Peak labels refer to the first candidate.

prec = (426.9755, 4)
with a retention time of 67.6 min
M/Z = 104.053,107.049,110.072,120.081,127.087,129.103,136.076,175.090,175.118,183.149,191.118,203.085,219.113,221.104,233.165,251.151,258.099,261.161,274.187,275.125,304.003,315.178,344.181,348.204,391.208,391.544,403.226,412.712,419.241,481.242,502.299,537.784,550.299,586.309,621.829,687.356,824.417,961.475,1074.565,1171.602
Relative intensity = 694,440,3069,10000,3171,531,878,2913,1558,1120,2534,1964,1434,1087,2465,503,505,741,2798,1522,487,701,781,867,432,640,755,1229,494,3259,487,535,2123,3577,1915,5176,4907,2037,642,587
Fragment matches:
- y1, 175.12
- y2, 274.19
- y3, 403.23
- y4, 550.30
- y5, 687.36
- y5++, 344.18
- y6, 824.42
- y6++, 412.71
- y7, 961.48
- y7++, 481.24
- y8, 1074.57
- y8++, 537.78
- y9, 1171.60
- y9++, 586.31
- y9+++, 391.21
- y10++, 621.83
- b2, 261.16
- a2, 233.17
- internal AM-CO, 175.09
- internal FA-CO, 191.12
- internal AM, 203.09
- internal FA, 219.11
- internal IH, 251.15
- internal HH, 275.13
- internal PIH, 348.20
- internal APIH, 419.24
- immonium M, 104.05
- immonium H, 110.07
- immonium F, 120.08
Likeliest peptide: IFAMAPIHHHFEVR, 99%
Molecular formula: C80H117N23O17S | Intensity explained: 86% | Protein's organism: Helicobacter cinaedi | Neutral mass: 1703.873 Da

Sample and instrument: Sample organism: Helicobacter cinaedi CCUG 18818 = ATCC BAA-847. Experimental condition: strain: ATCC BAA-847. Digestion enzyme: trypsin. The data come from Q Exactive HF.